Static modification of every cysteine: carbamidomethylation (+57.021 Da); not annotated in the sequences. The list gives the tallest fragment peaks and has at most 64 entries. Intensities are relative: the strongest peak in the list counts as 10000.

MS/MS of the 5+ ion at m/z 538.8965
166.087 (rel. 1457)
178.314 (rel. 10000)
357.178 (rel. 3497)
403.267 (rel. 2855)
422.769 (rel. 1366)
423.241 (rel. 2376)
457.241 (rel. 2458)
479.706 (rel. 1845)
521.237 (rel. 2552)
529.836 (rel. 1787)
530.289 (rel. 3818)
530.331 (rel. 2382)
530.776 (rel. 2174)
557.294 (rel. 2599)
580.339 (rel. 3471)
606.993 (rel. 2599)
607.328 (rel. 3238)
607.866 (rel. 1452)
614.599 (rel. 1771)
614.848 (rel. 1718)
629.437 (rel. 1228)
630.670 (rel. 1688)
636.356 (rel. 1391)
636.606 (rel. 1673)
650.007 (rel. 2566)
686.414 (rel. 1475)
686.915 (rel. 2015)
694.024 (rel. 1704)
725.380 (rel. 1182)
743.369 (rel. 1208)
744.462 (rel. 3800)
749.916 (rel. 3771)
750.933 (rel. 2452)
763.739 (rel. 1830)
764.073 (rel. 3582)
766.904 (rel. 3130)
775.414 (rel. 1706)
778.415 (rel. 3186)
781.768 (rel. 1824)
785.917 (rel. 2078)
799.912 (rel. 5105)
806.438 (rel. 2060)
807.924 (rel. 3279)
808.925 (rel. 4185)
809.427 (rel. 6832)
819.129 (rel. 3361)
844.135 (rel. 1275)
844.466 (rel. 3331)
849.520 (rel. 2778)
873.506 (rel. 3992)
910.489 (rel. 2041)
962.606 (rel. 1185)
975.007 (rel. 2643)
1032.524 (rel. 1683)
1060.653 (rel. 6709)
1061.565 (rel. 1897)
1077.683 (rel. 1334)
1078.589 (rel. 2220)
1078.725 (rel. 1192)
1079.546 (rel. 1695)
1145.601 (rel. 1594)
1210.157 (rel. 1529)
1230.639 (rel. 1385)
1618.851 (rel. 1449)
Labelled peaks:
y1	166.087
c4	403.267
c11²⁺	580.339
z16³⁺	606.993
z16³⁺ 13C	607.328
c6	629.437
z17³⁺	650.007
c13²⁺	686.414
c13²⁺ 13C	686.915
y12²⁺	725.380
c7	744.462
c14²⁺	750.933
z20³⁺	763.739
z20³⁺ 13C	764.073
z13²⁺	766.904
z21³⁺	806.438
c22³⁺	819.129
z22³⁺	844.135
z22³⁺ 13C	844.466
c8	873.506
Best match: SGIKIIDEKTGVIEHEHPVNKISF [high, 99%]
Elemental formula: C121H196N32O37 | Mass error: +0.8 ppm | Backbone bonds with an ion: 12 of 23 | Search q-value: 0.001

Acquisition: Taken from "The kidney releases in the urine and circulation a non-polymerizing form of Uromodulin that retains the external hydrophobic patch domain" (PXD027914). Sample source (organism): Homo sapiens. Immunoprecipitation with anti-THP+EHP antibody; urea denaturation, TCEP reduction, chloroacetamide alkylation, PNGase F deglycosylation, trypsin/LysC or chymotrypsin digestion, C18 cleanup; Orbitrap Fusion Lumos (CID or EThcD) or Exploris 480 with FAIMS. The proteins underwent chymotrypsin digestion. Fragmentation type: EThcD.